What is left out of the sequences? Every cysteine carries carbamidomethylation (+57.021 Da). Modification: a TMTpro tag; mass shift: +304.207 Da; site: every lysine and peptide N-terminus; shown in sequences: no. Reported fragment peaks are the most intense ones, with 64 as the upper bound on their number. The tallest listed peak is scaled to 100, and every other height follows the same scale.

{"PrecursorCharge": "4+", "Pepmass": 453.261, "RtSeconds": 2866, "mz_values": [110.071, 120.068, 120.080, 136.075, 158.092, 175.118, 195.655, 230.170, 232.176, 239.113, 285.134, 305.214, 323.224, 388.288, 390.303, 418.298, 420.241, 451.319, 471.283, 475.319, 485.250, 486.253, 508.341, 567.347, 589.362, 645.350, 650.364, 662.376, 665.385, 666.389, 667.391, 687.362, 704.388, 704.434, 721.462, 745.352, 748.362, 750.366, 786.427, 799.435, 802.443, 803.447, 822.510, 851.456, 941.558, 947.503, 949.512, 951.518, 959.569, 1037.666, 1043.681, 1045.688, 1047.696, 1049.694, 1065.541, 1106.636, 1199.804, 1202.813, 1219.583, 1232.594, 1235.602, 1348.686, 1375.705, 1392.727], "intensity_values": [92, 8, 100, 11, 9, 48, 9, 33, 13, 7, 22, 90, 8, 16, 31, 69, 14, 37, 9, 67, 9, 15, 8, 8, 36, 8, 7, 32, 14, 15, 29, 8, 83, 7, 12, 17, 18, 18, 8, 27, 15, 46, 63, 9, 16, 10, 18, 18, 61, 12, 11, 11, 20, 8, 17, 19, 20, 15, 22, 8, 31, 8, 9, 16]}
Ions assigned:
y_1+ 175.118
y_3+ 721.462
y_4+ 822.510
y_5+ 959.569
y_6+ 1106.636
y_9+ 1392.727
b_1+ 418.298
b_2+ 475.319
b_3+ 589.362
b_4+ 704.388
b_5+ 851.456
y_1-NH3+ 158.092
y_3-NH3+ 704.434
y_5-H2O+ 941.558
y_5-H2O++ 471.283
y_9-NH3+ 1375.705
b_4-NH3+ 687.362
b_6-NH3++ 486.253
a_1+ 390.303
int(HT) 239.113
int(FH) 285.134
imm H 110.071
imm F 120.080
intact tag 305.214
ID: LGNDFHTNKR
Assignment confidence: 99%
Bonds covered: 8 of 9
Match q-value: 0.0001
Protein: Small ribosomal subunit protein eS17 (Rps17, P63276)
Position in protein: 24-33
Protein's organism: Mus musculus
Order not fixed by the main ion series: N8-K9

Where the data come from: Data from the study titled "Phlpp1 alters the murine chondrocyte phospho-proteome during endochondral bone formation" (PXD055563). Species: Mus musculus. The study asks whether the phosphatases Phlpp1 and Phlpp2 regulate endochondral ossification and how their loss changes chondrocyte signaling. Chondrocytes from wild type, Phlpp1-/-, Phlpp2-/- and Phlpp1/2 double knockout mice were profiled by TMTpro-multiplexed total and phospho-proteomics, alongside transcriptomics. Experimental condition: material: chondrocytes; extract: total protein (unenriched); fraction: 12. Enzyme: trypsin. These spectra were measured on Orbitrap Fusion Lumos.